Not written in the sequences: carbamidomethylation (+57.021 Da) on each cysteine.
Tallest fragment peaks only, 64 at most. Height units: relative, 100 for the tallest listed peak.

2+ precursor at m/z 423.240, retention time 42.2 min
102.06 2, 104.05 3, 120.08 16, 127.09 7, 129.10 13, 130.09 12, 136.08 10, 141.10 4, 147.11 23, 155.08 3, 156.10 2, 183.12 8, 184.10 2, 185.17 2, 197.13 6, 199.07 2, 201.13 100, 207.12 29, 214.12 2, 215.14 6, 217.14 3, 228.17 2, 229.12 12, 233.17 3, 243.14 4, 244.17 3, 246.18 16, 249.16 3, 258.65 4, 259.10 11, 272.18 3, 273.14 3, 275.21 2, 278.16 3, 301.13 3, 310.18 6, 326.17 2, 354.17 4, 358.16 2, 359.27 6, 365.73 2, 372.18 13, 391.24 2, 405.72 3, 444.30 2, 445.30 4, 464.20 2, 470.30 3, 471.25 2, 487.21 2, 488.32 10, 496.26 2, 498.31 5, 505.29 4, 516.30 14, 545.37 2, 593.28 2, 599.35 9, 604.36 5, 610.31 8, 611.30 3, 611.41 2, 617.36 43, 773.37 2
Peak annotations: 147.11 y1 +K, 246.18 y2 +V, 359.27 y3 +I, 488.32 y4 +E, 617.36 y5 +E, 365.73 y6(2+) +L, 229.12 b2 +DL, 358.16 b3 +E, 487.21 b4 +E, 129.10 y1-18, 130.09 y1-17, 228.17 y2-18, 470.30 y4-18, 599.35 y5-18, 201.13 a2, 215.14 internal LE-28, 243.14 internal LE, 259.10 internal EE, 354.17 internal LEE-18, 372.18 internal LEE, 471.25 internal EEIV, 102.06 E immonium
Peptide candidates:
#1 DLEEIVK [0.99]
Calculated monoisotopic mass: 844.4542 Da | Intensity explained: 60% | Backbone bonds with an ion: 6 of 6 | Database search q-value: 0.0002 | Measured neutral mass: 844.465 Da

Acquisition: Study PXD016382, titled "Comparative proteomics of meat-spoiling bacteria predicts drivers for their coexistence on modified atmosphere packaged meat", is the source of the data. Recorded for this sample: material: bacterial cells; medium: meat simulation medium; time: exponential growth phase. The proteins were cleaved with trypsin. Instrument: Q Exactive HF-X (fragmentation by HCD).